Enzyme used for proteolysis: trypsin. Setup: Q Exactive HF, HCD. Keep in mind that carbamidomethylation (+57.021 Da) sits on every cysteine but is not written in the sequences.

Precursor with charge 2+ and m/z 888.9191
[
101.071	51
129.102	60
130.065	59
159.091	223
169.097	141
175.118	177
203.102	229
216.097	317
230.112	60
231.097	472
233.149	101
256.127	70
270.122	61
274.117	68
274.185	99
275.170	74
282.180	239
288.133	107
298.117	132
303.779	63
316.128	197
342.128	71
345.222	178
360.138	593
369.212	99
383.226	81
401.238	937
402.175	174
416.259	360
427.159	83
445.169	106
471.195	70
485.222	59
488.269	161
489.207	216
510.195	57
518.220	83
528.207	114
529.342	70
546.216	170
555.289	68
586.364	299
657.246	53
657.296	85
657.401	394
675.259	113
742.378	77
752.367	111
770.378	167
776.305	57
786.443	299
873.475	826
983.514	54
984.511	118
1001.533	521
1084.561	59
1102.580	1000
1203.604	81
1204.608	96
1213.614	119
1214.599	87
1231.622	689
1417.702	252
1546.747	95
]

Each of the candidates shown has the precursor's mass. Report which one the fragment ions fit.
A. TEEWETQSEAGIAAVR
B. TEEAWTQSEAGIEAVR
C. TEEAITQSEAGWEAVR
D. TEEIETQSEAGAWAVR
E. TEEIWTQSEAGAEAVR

The peptide is TEEWETQSEAGIAAVR (A). Ion types: b and y; matched: 19 for A, 7 for B, 7 for C, 7 for D and 7 for E.

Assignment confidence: 0.99
Peak annotations: [(101.071, "imm Q"), (159.091, "imm W"), (175.118, "y1"), (203.102, "a2"), (216.097, "int QS"), (230.112, "int TQ"), (231.097, "b2"), (274.185, "y2"), (288.133, "int EW-CO"), (298.117, "int EW-H2O"), (316.128, "int EW"), (342.128, "b3-H2O"), (345.222, "y3"), (360.138, "b3"), (416.259, "y4"), (427.159, "int EEW-H2O"), (445.169, "int EEW"), (518.220, "a4"), (528.207, "b4-H2O"), (529.342, "y5"), (546.216, "b4"), (586.364, "y6"), (657.246, "b5-H2O"), (657.401, "y7"), (675.259, "b5"), (776.305, "b6"), (786.443, "y8"), (873.475, "y9"), (983.514, "y10-H2O"), (984.511, "y10-NH3"), (1001.533, "y10"), (1084.561, "y11-H2O"), (1102.580, "y11"), (1213.614, "y12-H2O"), (1214.599, "y12-NH3"), (1231.622, "y12"), (1417.702, "y13"), (1546.747, "y14")]